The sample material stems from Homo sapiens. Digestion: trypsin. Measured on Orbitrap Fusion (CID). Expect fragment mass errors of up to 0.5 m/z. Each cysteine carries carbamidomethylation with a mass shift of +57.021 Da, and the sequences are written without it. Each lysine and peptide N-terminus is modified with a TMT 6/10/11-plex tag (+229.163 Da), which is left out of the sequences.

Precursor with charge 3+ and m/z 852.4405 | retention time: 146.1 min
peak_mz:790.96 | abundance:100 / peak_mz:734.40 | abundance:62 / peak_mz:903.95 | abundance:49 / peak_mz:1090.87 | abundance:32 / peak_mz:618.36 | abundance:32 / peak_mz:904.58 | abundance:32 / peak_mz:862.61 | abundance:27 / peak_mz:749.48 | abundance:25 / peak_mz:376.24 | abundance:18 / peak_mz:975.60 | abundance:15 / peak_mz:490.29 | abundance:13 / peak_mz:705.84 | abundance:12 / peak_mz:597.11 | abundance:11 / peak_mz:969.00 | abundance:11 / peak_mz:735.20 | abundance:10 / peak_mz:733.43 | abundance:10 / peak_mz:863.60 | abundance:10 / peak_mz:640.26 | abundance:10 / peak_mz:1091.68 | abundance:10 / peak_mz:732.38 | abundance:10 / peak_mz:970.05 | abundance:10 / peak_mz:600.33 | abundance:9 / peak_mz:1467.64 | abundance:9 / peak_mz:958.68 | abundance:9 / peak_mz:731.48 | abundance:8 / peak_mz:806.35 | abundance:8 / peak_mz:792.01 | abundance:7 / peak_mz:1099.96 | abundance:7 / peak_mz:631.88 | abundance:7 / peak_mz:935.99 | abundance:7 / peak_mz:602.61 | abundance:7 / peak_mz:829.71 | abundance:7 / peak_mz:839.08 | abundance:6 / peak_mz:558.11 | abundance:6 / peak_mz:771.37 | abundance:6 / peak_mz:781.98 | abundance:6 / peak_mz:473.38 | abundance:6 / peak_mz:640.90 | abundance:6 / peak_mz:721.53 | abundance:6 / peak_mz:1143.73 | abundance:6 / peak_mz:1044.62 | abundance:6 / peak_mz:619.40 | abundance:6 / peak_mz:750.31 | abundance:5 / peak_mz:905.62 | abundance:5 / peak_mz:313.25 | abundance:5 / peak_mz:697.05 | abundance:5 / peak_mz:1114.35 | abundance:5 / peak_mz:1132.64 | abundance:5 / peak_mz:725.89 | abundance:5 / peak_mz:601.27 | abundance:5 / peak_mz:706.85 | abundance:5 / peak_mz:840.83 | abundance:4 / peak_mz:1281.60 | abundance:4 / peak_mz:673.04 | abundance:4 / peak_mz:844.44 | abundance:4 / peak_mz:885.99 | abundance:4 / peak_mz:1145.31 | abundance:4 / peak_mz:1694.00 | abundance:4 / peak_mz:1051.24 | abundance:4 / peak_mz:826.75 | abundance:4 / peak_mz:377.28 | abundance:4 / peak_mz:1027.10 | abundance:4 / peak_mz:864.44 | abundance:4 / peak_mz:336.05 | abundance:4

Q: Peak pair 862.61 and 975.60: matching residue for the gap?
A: Gap of 112.99 observed, consistent with residue mass 113.08 for leucine or isoleucine (L/I).

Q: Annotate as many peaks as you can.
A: y1 +K (376.24), y2 +N (490.29), y3 +Q (618.36), y4 +M (749.48), y5 +I (862.61), y6 +I (975.60), b8 (1132.64), b10^2 +FM (705.84), b11 +G (1467.64), b11^2 (734.40), b12^2 +L (790.96), b14^2 +II (903.95), b17^2 +MQN (1090.87), y2-NH3 (473.38), y3-H2O (600.33), y4-H2O (731.48), y4-NH3 (732.38), y5-H2O (844.44), b12-H2O^2 (781.98), b9^2 or b4-H2O (640.26), y1 M+1 (377.28), y3-H2O M+1 (601.27), y3 M+1 (619.40), y4 M+1 (750.31), y5 M+1 (863.60)

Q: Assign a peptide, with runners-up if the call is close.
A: DAIENNMDFMGLIIMQNK - secure